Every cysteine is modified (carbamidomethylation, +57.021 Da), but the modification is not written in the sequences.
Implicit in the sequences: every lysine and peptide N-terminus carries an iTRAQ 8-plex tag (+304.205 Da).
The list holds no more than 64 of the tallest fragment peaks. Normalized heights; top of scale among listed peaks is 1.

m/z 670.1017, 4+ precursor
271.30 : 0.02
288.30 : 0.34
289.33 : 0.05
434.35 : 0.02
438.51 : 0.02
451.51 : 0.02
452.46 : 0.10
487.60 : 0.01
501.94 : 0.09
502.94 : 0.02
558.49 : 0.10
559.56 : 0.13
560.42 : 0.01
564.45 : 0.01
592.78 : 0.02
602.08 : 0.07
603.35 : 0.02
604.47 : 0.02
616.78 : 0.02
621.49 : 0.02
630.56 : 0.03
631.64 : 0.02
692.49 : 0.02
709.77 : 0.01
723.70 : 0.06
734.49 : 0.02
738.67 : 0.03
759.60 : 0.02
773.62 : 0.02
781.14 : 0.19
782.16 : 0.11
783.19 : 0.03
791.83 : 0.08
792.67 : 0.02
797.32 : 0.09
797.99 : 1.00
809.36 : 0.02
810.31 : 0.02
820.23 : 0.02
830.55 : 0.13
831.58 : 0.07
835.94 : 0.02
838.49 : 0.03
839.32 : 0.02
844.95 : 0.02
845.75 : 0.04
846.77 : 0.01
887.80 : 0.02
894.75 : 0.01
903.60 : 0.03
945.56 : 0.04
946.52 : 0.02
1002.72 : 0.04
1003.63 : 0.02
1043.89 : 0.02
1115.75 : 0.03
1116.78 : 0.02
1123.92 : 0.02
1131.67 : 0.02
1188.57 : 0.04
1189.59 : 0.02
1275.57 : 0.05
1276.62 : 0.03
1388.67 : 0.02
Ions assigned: [(288.30, "y(2)"), (621.49, "y(4)"), (738.67, "y(13)(2+)"), (838.49, "y(15)(2+)"), (903.60, "b(5)"), (452.46, "b(5)(2+)"), (1002.72, "b(6)"), (501.94, "b(6)(2+)"), (1115.75, "b(7)"), (558.49, "b(7)(2+)"), (602.08, "b(8)(2+)"), (630.56, "b(9)(2+)"), (723.70, "b(11)(2+)"), (781.14, "b(12)(2+)"), (809.36, "b(13)(2+)"), (844.95, "b(14)(2+)"), (603.35, "y(4)-H2O"), (604.47, "y(4)-NH3"), (559.56, "y(9)(2+) or y(15)(3+)"), (1003.63, "b(6)+i"), (1116.78, "b(7)+i")]
Leading candidate: ERSPEVLSGGEDGAVRLW[Dioxidation]DLR
Reliability: 0.85
Not ruled out: another sequence or form, 0.15
Elemental formula: C107[13C]7H185N34[15N]O39; Theoretical neutral mass: 2676.3774 Da; Precursor mass error: +0.1 ppm; Matched intensity: 39%; Bonds covered: 11 of 20; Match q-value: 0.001; Observed mass: 2676.378 Da; Residues whose order the peaks leave open: E1-E5, G10-E11, V15-L17, W18-D19, L20-R21

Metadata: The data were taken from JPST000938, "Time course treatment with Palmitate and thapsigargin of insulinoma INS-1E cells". Species: Rattus rattus. Sample conditions: material: INS-1E insulinoma cells; strain: INS-1E. Cleaved with trypsin. Mass spectrometer: LTQ Orbitrap Velos. Fragmentation method: CID. Fragment m/z values are accurate only to about 0.5.